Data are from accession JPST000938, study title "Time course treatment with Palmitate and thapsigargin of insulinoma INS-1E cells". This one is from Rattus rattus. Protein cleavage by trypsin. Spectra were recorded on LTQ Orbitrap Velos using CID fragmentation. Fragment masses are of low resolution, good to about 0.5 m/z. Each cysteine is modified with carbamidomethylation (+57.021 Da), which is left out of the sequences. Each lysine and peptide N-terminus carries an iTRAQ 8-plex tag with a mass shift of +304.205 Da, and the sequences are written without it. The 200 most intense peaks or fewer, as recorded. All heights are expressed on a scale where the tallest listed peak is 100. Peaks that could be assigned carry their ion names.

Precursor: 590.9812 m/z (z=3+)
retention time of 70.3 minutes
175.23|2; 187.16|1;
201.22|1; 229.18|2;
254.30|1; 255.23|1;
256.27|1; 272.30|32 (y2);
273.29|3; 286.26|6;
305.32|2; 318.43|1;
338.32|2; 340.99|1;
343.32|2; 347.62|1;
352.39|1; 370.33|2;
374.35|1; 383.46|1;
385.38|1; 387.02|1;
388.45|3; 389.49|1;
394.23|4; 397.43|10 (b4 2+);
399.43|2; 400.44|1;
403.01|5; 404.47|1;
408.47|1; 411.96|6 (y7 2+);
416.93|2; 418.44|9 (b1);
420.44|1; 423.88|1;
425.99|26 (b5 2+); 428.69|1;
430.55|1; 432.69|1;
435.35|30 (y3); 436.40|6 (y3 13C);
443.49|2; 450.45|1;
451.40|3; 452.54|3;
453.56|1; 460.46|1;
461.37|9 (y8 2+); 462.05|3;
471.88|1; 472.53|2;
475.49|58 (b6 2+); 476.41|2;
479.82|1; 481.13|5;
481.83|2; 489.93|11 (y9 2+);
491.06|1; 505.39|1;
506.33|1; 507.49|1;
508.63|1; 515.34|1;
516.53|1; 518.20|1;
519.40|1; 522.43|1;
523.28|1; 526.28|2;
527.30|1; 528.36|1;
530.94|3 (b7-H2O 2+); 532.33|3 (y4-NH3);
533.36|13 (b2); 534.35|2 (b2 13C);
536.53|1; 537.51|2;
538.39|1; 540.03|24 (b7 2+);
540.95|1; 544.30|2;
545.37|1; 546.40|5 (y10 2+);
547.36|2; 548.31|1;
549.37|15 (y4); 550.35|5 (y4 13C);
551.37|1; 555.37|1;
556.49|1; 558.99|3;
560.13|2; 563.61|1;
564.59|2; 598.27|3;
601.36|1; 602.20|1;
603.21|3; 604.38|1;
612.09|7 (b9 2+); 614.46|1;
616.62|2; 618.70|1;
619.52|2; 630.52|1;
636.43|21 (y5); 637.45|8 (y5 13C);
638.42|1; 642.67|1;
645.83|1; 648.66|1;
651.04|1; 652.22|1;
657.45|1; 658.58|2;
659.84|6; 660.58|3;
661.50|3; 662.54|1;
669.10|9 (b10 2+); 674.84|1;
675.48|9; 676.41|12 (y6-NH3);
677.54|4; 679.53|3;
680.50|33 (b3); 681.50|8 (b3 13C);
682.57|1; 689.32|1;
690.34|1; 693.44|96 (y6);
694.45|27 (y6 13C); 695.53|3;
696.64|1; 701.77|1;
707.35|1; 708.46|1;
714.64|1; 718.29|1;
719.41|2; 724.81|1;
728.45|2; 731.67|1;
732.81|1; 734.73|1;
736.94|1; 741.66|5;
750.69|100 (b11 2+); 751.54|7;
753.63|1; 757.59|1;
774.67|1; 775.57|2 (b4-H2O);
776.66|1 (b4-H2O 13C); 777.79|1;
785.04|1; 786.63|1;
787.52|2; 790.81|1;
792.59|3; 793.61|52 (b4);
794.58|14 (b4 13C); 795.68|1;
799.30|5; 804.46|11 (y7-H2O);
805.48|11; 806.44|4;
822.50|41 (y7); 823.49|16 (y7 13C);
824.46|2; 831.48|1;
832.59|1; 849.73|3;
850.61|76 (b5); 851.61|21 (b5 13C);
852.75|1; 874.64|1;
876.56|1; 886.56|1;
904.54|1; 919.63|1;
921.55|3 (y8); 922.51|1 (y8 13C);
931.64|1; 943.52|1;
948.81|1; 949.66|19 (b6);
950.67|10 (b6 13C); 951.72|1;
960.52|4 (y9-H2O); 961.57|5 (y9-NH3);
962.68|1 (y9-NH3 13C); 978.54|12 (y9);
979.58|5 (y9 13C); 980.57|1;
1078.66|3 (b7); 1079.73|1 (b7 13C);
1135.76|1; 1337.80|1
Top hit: LDFIGVEGSNYPR
Posterior probability: 99%
Mods: only the fixed ones; Monoisotopic mass: 1769.9255 Da; Precursor mass error: -2.1 ppm; Explained intensity: 77%; Backbone bonds with an ion: 11 of 12; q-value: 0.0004; Neutral mass: 1769.922 Da